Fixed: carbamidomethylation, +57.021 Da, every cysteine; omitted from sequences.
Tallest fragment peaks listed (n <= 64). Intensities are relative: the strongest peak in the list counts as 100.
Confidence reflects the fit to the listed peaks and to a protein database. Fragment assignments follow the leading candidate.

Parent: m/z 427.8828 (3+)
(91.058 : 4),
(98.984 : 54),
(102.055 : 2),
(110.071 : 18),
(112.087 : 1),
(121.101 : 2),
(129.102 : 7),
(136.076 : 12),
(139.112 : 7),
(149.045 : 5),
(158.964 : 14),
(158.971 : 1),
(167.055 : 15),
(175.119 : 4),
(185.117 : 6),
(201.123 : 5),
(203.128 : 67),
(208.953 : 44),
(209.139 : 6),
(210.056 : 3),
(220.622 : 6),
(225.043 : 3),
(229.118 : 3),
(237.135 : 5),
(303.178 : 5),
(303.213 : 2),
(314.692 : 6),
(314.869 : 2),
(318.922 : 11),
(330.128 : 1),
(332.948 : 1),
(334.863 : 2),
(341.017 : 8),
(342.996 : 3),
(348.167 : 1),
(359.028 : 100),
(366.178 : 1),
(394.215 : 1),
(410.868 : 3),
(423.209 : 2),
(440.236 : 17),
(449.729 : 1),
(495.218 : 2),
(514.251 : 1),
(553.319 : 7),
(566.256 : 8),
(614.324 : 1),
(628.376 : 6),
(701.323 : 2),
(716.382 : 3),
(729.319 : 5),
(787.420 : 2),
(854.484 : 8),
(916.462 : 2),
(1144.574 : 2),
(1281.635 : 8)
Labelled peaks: 102.06 [imm(E)], 110.07 [imm(H)], 112.09 [imm(R-NH3)], 136.08 [imm(Y)], 175.12 [y1], 209.14 [a2], 220.62 [y3(2+)], 237.14 [b2], 303.18 [y2], 330.13 [int EEA], 348.17 [b3-H2O], 366.18 [b3], 394.22 [y6(2+)], 423.21 [y3-NH3], 440.24 [y3], 449.73 [y7-H2O(2+)], 495.22 [b4], 514.25 [y8-H2O(2+)], 553.32 [y4], 566.26 [b5], 701.32 [a6], 716.38 [y5], 729.32 [b6], 787.42 [y6], 916.46 [y7], 1144.57 [y9], 1281.64 [p]
Best hit: HVEEAYIHQR - 99%
PTMs: none
Chemical formula: C56H84N18O17
Calculated mass: 1280.6262 Da
Share of listed intensity explained: 24%
Bonds covered: 9 of 9
Source protein: Cell division cycle protein 48 homolog AF_1297 (NCAV_1715, A0A2K5ATA1)
Residues: 687-696
Species: Candidatus Nitrosocaldus
Residues the ladder does not order: none

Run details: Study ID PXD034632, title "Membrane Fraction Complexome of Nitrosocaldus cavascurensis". The sample comes from Candidatus Nitrosocaldus cavascurensis. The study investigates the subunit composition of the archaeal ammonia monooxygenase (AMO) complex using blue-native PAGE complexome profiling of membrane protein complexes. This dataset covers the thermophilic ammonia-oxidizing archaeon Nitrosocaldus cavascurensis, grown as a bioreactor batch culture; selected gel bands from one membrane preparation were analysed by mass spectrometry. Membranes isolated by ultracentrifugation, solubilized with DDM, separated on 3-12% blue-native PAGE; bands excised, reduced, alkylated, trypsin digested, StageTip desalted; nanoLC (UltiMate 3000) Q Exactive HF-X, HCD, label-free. Experimental condition: material: cell membrane fraction; medium: freshwater medium with 1 mM ammonium chloride and 1 mM pyruvate; setting: bioreactor batch culture at 68 °C, pH 7.0; extract: n-dodecyl-beta-D-maltoside solubilized membrane proteins, blue-native PAGE gel bands. The proteins were cleaved with trypsin. Fragments with a clear isotope pattern were recalculated as singly charged ions.